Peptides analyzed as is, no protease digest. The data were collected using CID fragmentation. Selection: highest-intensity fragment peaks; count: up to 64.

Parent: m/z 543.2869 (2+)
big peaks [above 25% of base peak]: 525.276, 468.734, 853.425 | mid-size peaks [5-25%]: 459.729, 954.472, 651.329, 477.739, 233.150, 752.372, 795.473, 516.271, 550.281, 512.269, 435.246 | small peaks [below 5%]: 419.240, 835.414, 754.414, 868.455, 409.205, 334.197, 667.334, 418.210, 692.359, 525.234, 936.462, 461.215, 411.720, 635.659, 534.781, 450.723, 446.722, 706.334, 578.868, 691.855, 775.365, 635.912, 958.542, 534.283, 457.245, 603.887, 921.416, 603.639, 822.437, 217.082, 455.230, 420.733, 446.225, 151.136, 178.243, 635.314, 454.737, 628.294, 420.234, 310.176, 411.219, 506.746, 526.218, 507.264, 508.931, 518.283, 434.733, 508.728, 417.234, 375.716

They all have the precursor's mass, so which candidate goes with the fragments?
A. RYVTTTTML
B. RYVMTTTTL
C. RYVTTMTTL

The answer is B. Matched b and y ions: 4 for A, 11 for B and 8 for C.

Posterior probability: 99%
Assigned peaks: {"b8-H2O^2+": 468.73, "b7": 853.43, "b8": 954.47, "b5": 651.33, "b8^2+": 477.74, "y2": 233.15, "b6": 752.37, "b4": 550.28, "y4": 435.25, "b3": 419.24, "b7-H2O": 835.41, "y3": 334.20, "y6": 667.33, "b7-H2O^2+": 418.21, "b8-H2O": 936.46, "precursor-H2O^2+": 534.28, "y5-H2O": 518.28, "y4-H2O": 417.23}